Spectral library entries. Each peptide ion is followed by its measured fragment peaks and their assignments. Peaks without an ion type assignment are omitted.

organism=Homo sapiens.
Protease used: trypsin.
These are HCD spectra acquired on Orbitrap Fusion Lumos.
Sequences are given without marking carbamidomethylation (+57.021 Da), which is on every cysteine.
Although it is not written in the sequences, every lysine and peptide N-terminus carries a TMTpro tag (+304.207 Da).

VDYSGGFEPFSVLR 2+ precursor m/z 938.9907
120.080 / 565 imm(F)
136.075 / 1000 imm(Y)
175.119 / 799 y1
305.214 / 861 cleaved tag
314.150 / 208 PFS-H2O internal
332.160 / 188 PFS internal
376.288 / 261 a1
404.282 / 302 b1
474.302 / 163 y4
519.310 / 456 b2
701.396 / 222 y6-NH3
718.423 / 999 y6
769.409 / 218 b4
883.448 / 158 b6
1159.558 / 307 b8
1160.560 / 350 b8 isotope
1358.671 / 589 y12
1473.701 / 170 y13
Estimated probability: 99%

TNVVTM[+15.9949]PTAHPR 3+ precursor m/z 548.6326
175.118 / 103 y1
249.089 / 31 TM[+15.9949] internal
255.144 / 64 y2-NH3
272.171 / 140 y2
305.214 / 62 cleaved tag
339.687 / 88 y6++
406.261 / 48 b1
407.202 / 46 PTAH internal
409.230 / 54 y3
480.266 / 107 y4
520.304 / 685 b2
527.298 / 122 prec-CH4SO+++
581.314 / 132 y5
591.378 / 205 a3
619.372 / 892 b3
660.356 / 64 y6-H2O
661.343 / 71 y6-NH3
678.367 / 1000 y6
690.444 / 30 a4
718.441 / 240 b4
761.403 / 148 y7-CH4SO
801.477 / 119 b5-H2O
819.488 / 93 b5
825.401 / 106 y7
862.451 / 422 y8-CH4SO
926.447 / 162 y8
961.519 / 57 y9-CH4SO
Estimated probability: 99%

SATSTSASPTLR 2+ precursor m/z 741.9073
175.118 / 1000 y1
271.175 / 239 y2-NH3
288.202 / 177 y2
305.213 / 115 cleaved tag
392.246 / 368 b1
463.282 / 302 b2
469.275 / 684 y4-NH3
486.301 / 473 y4
555.322 / 116 y5-H2O
556.307 / 145 y5-NH3
564.330 / 284 b3
573.335 / 179 y5
644.369 / 196 y6
651.361 / 268 b4
731.402 / 282 y7
732.901 / 499 prec-H2O++
821.431 / 210 b6-H2O
832.449 / 190 y8
839.444 / 243 b6
892.468 / 124 b7-H2O
910.479 / 342 b7
919.481 / 415 y9
979.501 / 158 b8-H2O
997.509 / 670 b8
1020.527 / 431 y10
1091.564 / 522 y11
1195.610 / 124 b10
Estimated probability: 99%